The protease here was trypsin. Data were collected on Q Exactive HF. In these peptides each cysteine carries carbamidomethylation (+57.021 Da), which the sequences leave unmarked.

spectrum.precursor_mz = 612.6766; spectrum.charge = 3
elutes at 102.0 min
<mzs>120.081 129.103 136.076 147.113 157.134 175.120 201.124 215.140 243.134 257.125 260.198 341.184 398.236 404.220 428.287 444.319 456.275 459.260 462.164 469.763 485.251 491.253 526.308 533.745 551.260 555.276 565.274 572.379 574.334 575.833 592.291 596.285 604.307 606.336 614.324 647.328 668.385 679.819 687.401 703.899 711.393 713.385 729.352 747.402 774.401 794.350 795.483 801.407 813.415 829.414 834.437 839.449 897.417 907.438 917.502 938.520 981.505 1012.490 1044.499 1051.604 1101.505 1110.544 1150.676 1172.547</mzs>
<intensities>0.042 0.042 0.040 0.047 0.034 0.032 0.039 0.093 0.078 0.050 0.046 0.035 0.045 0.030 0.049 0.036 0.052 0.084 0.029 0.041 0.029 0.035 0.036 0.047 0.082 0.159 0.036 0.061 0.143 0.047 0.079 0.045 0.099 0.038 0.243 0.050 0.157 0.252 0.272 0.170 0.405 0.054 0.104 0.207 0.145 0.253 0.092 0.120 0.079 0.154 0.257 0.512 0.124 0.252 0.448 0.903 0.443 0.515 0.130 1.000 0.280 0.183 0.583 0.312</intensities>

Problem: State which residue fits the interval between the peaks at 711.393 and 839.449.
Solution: The gap is 128.056, which matches glutamine (Q), residue mass 128.059.

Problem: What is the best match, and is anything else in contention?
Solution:
1. SAVTAAGQVIVQHGLQTR (confident, 99%)

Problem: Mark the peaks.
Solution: y1 at 175.120; AGQ internal at 257.125; b4-H2O at 341.184; y3 at 404.220; y8^2 at 469.763; y9^2 at 526.308; y5 at 574.334; y10^2 at 575.833; y12^2 at 668.385; y13^2 at 703.899; y6 at 711.393; y7 at 839.449; y8 at 938.520; y9 at 1051.604; y10 at 1150.676
Apparently also in the isolation window: IEFM(ox)DQAILK, 2+, precursor 612.32. Ions: y1 at 147.113; b2 at 243.134; y2 at 260.198; y4 at 444.319; y5 at 572.379; y7 at 834.437; y8 at 981.505